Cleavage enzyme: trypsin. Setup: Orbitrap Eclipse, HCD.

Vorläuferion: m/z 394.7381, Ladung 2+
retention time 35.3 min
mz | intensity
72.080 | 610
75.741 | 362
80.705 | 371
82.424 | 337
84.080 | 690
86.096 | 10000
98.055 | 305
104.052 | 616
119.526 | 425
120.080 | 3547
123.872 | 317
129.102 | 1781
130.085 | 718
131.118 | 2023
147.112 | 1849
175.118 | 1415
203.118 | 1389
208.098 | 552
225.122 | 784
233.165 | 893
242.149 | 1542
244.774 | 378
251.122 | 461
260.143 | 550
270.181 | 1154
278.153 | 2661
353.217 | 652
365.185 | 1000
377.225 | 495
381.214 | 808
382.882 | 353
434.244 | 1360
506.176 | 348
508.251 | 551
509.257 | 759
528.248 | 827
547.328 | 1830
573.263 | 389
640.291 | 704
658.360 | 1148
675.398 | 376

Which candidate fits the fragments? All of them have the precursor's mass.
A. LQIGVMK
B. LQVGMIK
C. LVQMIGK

The answer is A, LQIGVMK. Compare the matched b and y ions: 7 for A, 4 for B and 2 for C.

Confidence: 99%
Peak identities: 72.080 -> Imm-V, 84.080 -> Imm-K-NH3, 86.096 -> Imm-L/I, 104.052 -> Imm-M, 129.102 -> y1-H2O, 130.085 -> y1-NH3, 147.112 -> y1, 225.122 -> b2-NH3, 242.149 -> b2, 260.143 -> y2-H2O, 270.181 -> IGV internal, 278.153 -> y2, 377.225 -> y3, 434.244 -> y4, 547.328 -> y5, 658.360 -> y6-NH3, 675.398 -> y6